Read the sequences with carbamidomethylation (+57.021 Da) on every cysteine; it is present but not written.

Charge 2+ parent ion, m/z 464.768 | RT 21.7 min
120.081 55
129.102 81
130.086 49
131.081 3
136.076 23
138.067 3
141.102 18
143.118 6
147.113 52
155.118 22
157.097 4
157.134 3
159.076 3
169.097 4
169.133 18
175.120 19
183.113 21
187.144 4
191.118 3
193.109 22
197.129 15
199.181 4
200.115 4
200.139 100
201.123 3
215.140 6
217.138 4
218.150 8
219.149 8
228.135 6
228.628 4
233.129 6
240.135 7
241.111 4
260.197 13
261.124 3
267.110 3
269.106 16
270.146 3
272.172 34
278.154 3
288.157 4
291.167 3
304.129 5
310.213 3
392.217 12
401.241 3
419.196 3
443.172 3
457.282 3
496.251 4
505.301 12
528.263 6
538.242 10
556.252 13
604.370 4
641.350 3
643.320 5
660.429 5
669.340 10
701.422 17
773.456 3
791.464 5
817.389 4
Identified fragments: 129.102 y1-H2O | 130.086 y1-NH3 | 147.113 y1 | 241.111 a2 | 260.197 y2 | 269.106 b2 | 270.146 internal-SSL-H2O | 288.157 internal-SSL | 401.241 internal-SSLL | 419.196 internal-MSSL | 443.172 b4 | 528.263 a5 | 538.242 b5-H2O | 556.252 b5 | 660.429 y6 | 669.340 b6 | 773.456 y7-H2O | 791.464 y7
Sequences that fit:
1) HMSSLLLK | 99%
Modifications: none | Formula: C41H73N11O11S | Calculated mass: 927.5212 Da | Explained intensity: 35%

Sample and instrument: The protein sample was treated with trypsin for digestion. Data were collected with HCD fragmentation on Q Exactive HF.